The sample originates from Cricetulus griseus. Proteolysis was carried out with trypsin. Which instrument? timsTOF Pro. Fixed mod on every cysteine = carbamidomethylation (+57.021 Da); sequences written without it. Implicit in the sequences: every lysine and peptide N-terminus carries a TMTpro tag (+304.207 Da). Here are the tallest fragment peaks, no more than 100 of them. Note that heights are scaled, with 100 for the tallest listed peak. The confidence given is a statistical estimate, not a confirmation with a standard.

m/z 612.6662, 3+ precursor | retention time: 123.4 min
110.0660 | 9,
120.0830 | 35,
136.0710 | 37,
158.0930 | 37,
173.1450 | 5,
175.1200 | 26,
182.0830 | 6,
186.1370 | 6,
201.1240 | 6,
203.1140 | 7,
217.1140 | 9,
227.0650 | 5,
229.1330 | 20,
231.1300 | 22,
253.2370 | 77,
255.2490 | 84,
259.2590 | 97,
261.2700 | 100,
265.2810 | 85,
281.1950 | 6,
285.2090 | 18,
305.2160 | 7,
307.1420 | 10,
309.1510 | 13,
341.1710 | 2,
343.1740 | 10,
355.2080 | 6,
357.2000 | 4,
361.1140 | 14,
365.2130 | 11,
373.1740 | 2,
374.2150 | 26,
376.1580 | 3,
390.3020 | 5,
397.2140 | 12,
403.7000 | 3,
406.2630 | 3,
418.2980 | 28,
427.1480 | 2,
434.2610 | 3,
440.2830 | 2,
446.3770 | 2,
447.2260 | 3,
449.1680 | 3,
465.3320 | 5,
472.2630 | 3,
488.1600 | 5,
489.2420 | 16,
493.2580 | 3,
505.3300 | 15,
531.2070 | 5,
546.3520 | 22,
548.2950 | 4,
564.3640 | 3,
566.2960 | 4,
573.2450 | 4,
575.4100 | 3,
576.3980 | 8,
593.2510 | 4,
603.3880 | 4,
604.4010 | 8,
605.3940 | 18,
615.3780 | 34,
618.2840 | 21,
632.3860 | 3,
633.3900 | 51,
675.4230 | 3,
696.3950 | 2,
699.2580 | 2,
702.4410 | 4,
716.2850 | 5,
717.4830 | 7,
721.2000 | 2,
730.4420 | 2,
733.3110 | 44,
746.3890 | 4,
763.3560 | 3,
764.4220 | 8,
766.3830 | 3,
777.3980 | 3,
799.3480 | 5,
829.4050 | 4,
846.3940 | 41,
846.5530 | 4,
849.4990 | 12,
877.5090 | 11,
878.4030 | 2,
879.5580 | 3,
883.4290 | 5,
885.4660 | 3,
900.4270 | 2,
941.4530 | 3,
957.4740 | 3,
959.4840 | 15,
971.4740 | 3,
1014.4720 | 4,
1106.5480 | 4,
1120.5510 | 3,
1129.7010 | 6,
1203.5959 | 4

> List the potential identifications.
LQSPFILDEDQAR
Confidence in the match: 99%

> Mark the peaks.
y1+ +R 175.1200
y3+ +QA 374.2150
y4+ +D 489.2420
y5+ +E 618.2840
y6+ +D 733.3110
y7+ +L 846.3940
y8+ +I 959.4840
y9+ +F 1106.5480
y10+ +P 1203.5959
b1+ +L 418.2980
b2+ +Q 546.3520
b3+ +S 633.3900
b4+ +P 730.4420
b5+ +F 877.5090
y1-NH3+ 158.0930
y6-NH3+ 716.2850
b3-H2O+ 615.3780
a1+ 390.3020
a3+ 605.3940
DEDQ internal 488.1600
imm F 120.0830
cleaved tag 305.2160

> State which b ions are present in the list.
b1, b2, b3, b4 and b5.